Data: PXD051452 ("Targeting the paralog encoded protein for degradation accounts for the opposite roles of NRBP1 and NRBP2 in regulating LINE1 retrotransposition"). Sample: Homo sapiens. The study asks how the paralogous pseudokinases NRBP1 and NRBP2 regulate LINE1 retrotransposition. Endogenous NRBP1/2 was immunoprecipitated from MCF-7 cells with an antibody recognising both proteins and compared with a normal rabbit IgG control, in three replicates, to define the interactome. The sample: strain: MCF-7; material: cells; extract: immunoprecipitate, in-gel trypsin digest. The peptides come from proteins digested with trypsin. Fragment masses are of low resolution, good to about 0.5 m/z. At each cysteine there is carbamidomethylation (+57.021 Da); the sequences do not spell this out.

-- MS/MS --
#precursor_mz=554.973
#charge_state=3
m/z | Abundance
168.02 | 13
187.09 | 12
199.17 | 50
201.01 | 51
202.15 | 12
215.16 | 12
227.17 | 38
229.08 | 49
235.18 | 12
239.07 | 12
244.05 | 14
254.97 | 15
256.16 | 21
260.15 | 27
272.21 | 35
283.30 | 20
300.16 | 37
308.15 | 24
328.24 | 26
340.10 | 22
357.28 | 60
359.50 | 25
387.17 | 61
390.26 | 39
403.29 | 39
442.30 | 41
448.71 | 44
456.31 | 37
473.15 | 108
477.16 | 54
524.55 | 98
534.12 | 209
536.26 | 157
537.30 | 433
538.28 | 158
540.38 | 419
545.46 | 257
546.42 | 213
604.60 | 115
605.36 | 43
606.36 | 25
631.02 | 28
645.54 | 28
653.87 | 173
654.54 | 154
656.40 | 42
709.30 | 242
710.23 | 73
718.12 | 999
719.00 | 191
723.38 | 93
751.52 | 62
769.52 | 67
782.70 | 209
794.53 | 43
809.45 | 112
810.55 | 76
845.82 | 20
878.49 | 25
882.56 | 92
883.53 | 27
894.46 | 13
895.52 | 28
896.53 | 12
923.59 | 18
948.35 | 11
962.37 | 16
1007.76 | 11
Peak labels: -
Peptide: unassigned
Precursor neutral mass: 1661.897 Da